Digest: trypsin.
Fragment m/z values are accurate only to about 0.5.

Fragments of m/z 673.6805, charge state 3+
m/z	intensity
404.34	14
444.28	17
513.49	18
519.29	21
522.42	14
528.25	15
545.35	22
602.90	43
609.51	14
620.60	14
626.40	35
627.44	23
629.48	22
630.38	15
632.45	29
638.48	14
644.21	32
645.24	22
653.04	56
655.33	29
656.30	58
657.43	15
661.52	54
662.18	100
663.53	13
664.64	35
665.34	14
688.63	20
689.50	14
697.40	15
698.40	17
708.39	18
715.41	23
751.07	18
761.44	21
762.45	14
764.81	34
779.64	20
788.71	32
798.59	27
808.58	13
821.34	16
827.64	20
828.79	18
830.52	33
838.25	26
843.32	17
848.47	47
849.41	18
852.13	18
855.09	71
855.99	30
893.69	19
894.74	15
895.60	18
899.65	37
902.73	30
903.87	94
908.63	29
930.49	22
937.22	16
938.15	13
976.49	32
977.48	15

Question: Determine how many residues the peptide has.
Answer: Peptide length = 19 residues.

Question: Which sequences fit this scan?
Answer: NTEVTVASQLQSELDSLGK
Confidence in the match: very strong

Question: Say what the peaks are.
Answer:
* 404.34 = y(4)
* 444.28 = b(4)
* 519.29 = y(5)
* 522.42 = b(10) 2+
* 528.25 = b(5)-NH3
* 545.35 = b(5) or y(10) 2+
* 609.51 = y(11) 2+
* 632.45 = y(6)
* 653.04 = y(12) 2+
* 688.63 = y(13) 2+
* 697.40 = b(7)-H2O
* 698.40 = b(7)-NH3
* 715.41 = b(7)
* 751.07 = b(14) 2+
* 761.44 = y(7)
* 788.71 = y(15) 2+
* 808.58 = b(15) 2+
* 838.25 = y(16) 2+
* 848.47 = y(8)
* 849.41 = y(8) isotope
* 852.13 = b(16) 2+
* 899.65 = b(17)-H2O 2+
* 902.73 = y(17) 2+
* 908.63 = b(17) 2+
* 930.49 = b(9)
* 937.22 = b(18) 2+
* 976.49 = y(9)
* 977.48 = y(9) isotope